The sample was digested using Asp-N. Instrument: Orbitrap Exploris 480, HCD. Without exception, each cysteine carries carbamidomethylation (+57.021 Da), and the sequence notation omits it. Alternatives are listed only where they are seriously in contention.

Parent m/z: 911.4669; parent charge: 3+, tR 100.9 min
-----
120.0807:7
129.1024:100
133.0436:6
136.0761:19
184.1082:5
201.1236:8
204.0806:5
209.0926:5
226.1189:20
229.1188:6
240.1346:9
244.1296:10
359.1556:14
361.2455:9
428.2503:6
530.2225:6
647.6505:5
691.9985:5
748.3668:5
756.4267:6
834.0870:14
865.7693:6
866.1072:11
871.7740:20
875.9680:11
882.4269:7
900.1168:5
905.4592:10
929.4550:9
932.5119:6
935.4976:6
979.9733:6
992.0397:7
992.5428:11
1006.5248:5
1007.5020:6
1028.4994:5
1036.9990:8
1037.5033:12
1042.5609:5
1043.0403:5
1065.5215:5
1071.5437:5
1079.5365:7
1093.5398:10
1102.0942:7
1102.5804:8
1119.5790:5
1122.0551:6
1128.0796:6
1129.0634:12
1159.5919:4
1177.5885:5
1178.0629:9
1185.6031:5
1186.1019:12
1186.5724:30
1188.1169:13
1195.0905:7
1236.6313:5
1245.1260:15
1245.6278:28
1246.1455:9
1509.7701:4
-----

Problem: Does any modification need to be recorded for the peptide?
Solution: No, there is none to report.

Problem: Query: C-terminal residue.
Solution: T = threonine.

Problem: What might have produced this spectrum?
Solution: DKDGNGYISAAELRHVMTNLGEKLT
Reliability: fairly confident
Could also be: none

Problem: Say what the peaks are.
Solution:
- 361.2455: y3
- 1006.5248: y9
- 756.4267: y13++
- 935.4976: y17++
- 992.0397: y18++
- 1102.0942: y20++
- 1245.1260: y23++
- 244.1296: b2
- 359.1556: b3
- 530.2225: b5
- 929.4550: b17++
- 979.9733: b18++
- 1036.9990: b19++
- 1093.5398: b20++
- 1122.0551: b21++
- 1186.5724: b22++
- 226.1189: b2-H2O
- 1178.0629: b22-NH3++
- 905.4592: p-H2O+++
- 428.2503: internal LGEK
- 136.0761: Y immonium
- 992.5428: y18++ isotope
- 1037.5033: b19++ isotope
- 1245.6278: y23++ isotope

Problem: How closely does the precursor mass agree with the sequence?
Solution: Calculation gives m/z 911.4606, hence an error of +6.9 ppm.

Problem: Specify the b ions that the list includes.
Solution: b2, b3, b5, b17, b18, b19, b20, b21 and b22.

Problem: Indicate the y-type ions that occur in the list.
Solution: y3, y9, y13, y17, y18, y20 and y23.

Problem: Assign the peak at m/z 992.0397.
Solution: You are looking at y18++ at m/z 992.0397, which corresponds to the last 18 residues (ISAAELRHVMTNLGEKLT), charge 2+.